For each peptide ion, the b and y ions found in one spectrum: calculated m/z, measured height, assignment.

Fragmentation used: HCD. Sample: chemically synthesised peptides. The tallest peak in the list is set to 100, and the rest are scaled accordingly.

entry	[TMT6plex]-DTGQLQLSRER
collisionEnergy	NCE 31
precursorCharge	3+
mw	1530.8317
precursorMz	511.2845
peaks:
(175.119 m/z, 56) [y1];
(230.635 m/z, 1) [y3++];
(274.151 m/z, 4) [y4++];
(304.162 m/z, 7) [y2];
(330.693 m/z, 6) [y5++];
(345.197 m/z, 19) [b1];
(394.722 m/z, 8) [y6++];
(446.245 m/z, 8) [b2];
(451.264 m/z, 6) [y7++];
(460.263 m/z, 1) [y3];
(503.266 m/z, 27) [b3];
(515.294 m/z, 2) [y8++];
(543.804 m/z, 7) [y9++];
(547.295 m/z, 14) [y4];
(594.328 m/z, 66) [y10++];
(614.846 m/z, 18) [b9++];
(631.325 m/z, 100) [b4];
(660.379 m/z, 13) [y5];
(679.367 m/z, 85) [b10++];
(744.409 m/z, 37) [b5];
(788.437 m/z, 9) [y6];
(872.468 m/z, 17) [b6];
(901.521 m/z, 2) [y7];
(985.552 m/z, 2) [b7]
$$$$

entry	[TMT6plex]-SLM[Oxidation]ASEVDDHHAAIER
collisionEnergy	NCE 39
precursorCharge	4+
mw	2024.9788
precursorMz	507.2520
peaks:
(175.119 m/z, 20) [y1];
(304.162 m/z, 5) [y2];
(317.202 m/z, 21) [b1];
(348.693 m/z, 15) [y6++];
(417.222 m/z, 18) [y7++];
(430.286 m/z, 100) [b2];
(474.736 m/z, 6) [y8++];
(488.283 m/z, 19) [y4];
(532.249 m/z, 9) [y9++];
(559.320 m/z, 42) [y5];
(577.322 m/z, 29) [b3];
(581.784 m/z, 8) [y10++];
(646.305 m/z, 5) [y11++];
(648.359 m/z, 10) [b4];
(689.821 m/z, 4) [y12++];
(696.379 m/z, 34) [y6];
(725.339 m/z, 2) [y13++];
(735.391 m/z, 2) [b5];
(833.438 m/z, 6) [y7];
(864.433 m/z, 2) [b6];
(948.465 m/z, 2) [y8];
(1063.492 m/z, 4) [y9];
(1162.560 m/z, 1) [y10]
$$$$

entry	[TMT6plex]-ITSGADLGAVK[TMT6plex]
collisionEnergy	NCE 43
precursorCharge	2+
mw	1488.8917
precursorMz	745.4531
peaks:
(343.254 m/z, 80) [b1];
(376.276 m/z, 100) [y1];
(444.302 m/z, 36) [b2];
(475.344 m/z, 36) [y2];
(531.334 m/z, 16) [b3];
(546.381 m/z, 18) [y3];
(588.355 m/z, 20) [b4];
(603.403 m/z, 37) [y4];
(659.393 m/z, 14) [b5];
(716.487 m/z, 38) [y5];
(774.419 m/z, 79) [b6];
(831.514 m/z, 9) [y6];
(887.504 m/z, 12) [b7];
(902.551 m/z, 4) [y7];
(944.525 m/z, 26) [b8];
(959.572 m/z, 7) [y8];
(1015.562 m/z, 18) [b9];
(1046.604 m/z, 7) [y9];
(1114.631 m/z, 5) [b10];
(1147.652 m/z, 12) [y10]
$$$$